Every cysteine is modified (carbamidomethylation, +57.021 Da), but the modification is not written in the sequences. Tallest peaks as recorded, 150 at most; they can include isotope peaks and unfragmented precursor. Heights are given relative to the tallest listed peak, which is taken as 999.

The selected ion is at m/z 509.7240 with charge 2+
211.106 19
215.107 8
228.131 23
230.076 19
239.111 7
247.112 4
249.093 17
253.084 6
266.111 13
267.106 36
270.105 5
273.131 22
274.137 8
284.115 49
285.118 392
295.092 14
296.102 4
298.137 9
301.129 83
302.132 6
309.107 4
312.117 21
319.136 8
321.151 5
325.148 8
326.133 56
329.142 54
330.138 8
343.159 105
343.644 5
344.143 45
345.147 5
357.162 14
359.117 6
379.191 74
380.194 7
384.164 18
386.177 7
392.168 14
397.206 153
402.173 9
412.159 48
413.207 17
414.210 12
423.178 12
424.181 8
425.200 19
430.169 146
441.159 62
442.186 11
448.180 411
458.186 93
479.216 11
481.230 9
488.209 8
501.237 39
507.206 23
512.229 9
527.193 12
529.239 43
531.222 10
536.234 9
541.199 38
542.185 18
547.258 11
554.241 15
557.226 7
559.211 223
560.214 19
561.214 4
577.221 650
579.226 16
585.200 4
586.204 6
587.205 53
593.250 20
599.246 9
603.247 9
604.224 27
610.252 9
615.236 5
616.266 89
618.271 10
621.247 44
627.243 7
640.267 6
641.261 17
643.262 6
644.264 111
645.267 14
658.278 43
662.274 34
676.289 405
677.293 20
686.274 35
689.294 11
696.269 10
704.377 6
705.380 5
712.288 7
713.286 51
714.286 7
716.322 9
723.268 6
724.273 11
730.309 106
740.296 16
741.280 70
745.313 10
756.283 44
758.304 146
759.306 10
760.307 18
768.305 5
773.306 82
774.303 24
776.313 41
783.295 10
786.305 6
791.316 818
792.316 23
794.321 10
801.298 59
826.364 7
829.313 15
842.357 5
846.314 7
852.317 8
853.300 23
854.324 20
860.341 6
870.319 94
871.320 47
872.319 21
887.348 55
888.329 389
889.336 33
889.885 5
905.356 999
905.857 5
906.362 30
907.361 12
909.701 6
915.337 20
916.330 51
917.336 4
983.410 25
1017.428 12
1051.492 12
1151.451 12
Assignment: LNDVEYHE [secure, 99%]
PTMs: none
Theoretical neutral mass: 1017.4403 Da
Mass error: -6.8 ppm
Share of listed intensity explained: 69%
Bonds covered: 6 of 7
Measured neutral mass: 1017.433 Da
Specificity: one end was not made by the enzyme
Annotation: 211.106 (b2-NH3) | 228.131 (b2) | 230.076 (int ND) | 267.106 (y2-H2O) | 273.131 (int YH-CO) | 274.137 (int YH-CO 13C) | 285.118 (y2) | 301.129 (int YH) | 302.132 (int YH 13C) | 325.148 (b3-H2O) | 326.133 (b3-NH3) | 329.142 (int NDV) | 343.159 (b3) | 344.143 (int DVE) | 345.147 (int DVE 13C) | 425.200 (b4-NH3) | 430.169 (y3-H2O) | 448.180 (y3) | 458.186 (int NDVE) | 507.206 (int DVEY) | 529.239 (int VEYH) | 554.241 (b5-NH3) | 559.211 (y4-H2O) | 560.214 (y4-H2O 13C) | 561.214 (y4-H2O 13C2) | 577.221 (y4) | 658.278 (y5-H2O) | 676.289 (y5) | 677.293 (y5 13C) | 716.322 (b6-H2O) | 773.306 (y6-H2O) | 774.303 (y6-H2O 13C) | 791.316 (y6) | 792.316 (y6 13C) | 887.348 (y7-H2O) | 888.329 (y7-NH3) | 889.336 (y7-NH3 13C) | 905.356 (y7) | 906.362 (y7 13C) | 907.361 (y7 13C2)

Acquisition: Enzyme used for proteolysis: trypsin. Spectrometer: timsTOF Pro.